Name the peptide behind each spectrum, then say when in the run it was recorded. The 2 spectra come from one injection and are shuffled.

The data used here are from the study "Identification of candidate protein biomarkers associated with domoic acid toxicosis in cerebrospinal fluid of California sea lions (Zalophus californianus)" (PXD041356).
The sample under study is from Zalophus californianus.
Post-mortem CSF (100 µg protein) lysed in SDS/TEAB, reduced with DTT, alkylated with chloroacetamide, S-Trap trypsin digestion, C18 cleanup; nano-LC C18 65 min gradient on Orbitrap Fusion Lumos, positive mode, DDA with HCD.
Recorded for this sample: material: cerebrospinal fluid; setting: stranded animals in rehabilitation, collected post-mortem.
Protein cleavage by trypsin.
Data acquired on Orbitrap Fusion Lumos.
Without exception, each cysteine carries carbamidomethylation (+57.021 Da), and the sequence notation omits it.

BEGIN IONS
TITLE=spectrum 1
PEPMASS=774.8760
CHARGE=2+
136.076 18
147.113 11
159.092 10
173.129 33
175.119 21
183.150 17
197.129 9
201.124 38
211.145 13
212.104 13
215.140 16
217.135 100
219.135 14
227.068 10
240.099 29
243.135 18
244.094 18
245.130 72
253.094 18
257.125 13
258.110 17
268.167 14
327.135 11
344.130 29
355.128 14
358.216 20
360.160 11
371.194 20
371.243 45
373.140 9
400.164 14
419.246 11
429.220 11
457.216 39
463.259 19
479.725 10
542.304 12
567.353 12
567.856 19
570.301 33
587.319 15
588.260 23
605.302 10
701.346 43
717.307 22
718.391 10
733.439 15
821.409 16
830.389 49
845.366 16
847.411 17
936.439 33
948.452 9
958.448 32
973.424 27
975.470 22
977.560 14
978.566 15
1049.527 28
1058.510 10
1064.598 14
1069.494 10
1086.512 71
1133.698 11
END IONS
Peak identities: 183.150 -> a2 | 201.124 -> y2-H2O | 211.145 -> b2 | 219.135 -> y2 | 344.130 -> int. PMD | 358.216 -> int. PFL | 360.160 -> int. MDI | 429.220 -> a4 | 457.216 -> b4 | 463.259 -> y4 | 542.304 -> a5 | 570.301 -> b5 | 588.260 -> int. PMDIM | 701.346 -> b6 | 830.389 -> b7 | 958.448 -> b8 | 1058.510 -> a9 | 1069.494 -> b9-NH3 | 1086.512 -> b9
Best match: IPMDIMEQQPFLS
Chance of being right: 0.99
RT: 74.4 min

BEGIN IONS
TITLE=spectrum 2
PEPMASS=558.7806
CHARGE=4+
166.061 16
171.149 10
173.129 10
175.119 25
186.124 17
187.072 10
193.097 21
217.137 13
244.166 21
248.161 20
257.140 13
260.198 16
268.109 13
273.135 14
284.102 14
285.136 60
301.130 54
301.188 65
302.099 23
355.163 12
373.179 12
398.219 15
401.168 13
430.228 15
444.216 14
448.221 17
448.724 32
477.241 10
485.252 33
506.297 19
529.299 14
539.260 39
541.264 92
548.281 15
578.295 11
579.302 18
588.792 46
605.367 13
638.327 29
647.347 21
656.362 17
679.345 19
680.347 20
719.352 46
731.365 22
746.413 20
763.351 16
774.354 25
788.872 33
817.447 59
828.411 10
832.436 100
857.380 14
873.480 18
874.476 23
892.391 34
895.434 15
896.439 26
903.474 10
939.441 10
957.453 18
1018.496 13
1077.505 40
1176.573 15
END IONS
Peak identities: 248.161 -> y2 | 302.099 -> int. N(+0.98)GE | 355.163 -> b3-H2O | 401.168 -> int. VN(+0.98)GE | 539.260 -> y9²⁺ | 578.295 -> b11²⁺ | 588.792 -> y10²⁺ | 638.327 -> y11²⁺ | 656.362 -> b6 | 731.365 -> y13²⁺ | 763.351 -> y6 | 788.872 -> y14²⁺ | 828.411 -> b8 | 892.391 -> y7 | 939.441 -> b9-H2O | 957.453 -> b9 | 1077.505 -> y9 | 1176.573 -> y10
Best match: KEDIAVN(+0.98)GEVVGKEEEQETK
Chance of being right: 0.98
RT: 37.8 min